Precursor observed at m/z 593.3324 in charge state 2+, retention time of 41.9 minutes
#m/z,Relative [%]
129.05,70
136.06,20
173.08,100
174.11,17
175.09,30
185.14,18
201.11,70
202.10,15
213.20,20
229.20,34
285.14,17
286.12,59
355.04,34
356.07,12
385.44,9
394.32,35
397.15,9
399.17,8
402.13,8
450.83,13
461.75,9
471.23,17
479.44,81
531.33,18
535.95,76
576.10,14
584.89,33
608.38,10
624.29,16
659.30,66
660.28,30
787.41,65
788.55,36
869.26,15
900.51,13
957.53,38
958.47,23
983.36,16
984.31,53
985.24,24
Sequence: DLGLKQENIR
Est. probability: 99%
PTMs: none
Mass error: -0.9 ppm
Intensity explained: 56%
Backbone bonds with an ion: 8 of 9
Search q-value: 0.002
Neutral mass: 1184.650 Da
Order not fixed by the main ion series: N8-I9
Fragment matches: y1+ +R 175.09; y3+ +NI 402.13; y4+ +E 531.33; y5+ +Q 659.30; y6+ +K 787.41; y6++ 394.32; y7+ +L 900.51; y7++ 450.83; y8+ +G 957.53; y8++ 479.44; y9++ +L 535.95; b2+ +DL 229.20; b3+ +G 286.12; b4+ +L 399.17; a2+ 201.11; y5+ isotope 660.28; y6+ isotope 788.55; y8+ isotope 958.47

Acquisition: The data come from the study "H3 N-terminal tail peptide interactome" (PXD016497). Sample from Xenopus laevis. Sample conditions: material: egg extract; extract: biotinylated H3.3 N-terminal tail peptide pull-down, streptavidin beads. The protein sample was treated with trypsin for digestion. Peptides were fragmented with HCD and the spectra were recorded on Orbitrap Fusion. Fragment m/z values are accurate only to about 0.5.